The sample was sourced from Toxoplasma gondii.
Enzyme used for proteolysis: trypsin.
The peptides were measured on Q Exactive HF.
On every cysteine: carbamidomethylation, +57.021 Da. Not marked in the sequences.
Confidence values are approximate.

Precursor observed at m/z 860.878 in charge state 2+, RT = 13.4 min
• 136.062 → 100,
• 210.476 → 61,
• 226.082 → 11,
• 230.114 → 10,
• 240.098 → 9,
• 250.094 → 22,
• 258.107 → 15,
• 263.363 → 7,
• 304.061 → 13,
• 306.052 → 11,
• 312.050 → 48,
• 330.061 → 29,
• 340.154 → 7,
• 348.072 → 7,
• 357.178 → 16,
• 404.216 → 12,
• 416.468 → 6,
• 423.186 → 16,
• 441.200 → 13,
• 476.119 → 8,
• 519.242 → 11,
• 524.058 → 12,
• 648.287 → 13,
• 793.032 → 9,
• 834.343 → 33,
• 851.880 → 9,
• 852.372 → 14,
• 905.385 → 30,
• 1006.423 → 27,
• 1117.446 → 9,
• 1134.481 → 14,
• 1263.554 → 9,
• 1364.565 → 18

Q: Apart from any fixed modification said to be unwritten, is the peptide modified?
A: No.

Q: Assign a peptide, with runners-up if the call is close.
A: QEVTEQTAGEEDAGEK [99%]

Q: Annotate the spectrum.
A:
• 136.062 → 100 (?),
• 210.476 → 61 (?),
• 226.082 → 11 (?),
• 230.114 → 10 (a2),
• 240.098 → 9 (b2-H2O),
• 250.094 → 22 (?),
• 258.107 → 15 (b2),
• 263.363 → 7 (?),
• 304.061 → 13 (?),
• 306.052 → 11 (?),
• 312.050 → 48 (?),
• 330.061 → 29 (?),
• 340.154 → 7 (b3-NH3),
• 348.072 → 7 (?),
• 357.178 → 16 (b3),
• 404.216 → 12 (y4),
• 416.468 → 6 (?),
• 423.186 → 16 (?),
• 441.200 → 13 (b4-NH3),
• 476.119 → 8 (?),
• 519.242 → 11 (y5),
• 524.058 → 12 (?),
• 648.287 → 13 (y6),
• 793.032 → 9 (?),
• 834.343 → 33 (y8),
• 851.880 → 9 (parent-H2O 2+),
• 852.372 → 14 (parent-NH3 2+),
• 905.385 → 30 (y9),
• 1006.423 → 27 (y10),
• 1117.446 → 9 (y11-NH3),
• 1134.481 → 14 (y11),
• 1263.554 → 9 (y12),
• 1364.565 → 18 (y13)

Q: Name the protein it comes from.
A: Splicing factor U2AF protein (TGME49_308920, A0A125YHH5), residues 567 to 582.

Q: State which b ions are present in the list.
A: b2 and b3.

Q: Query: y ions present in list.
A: y4, y5, y6, y8, y9, y10, y11, y12 and y13.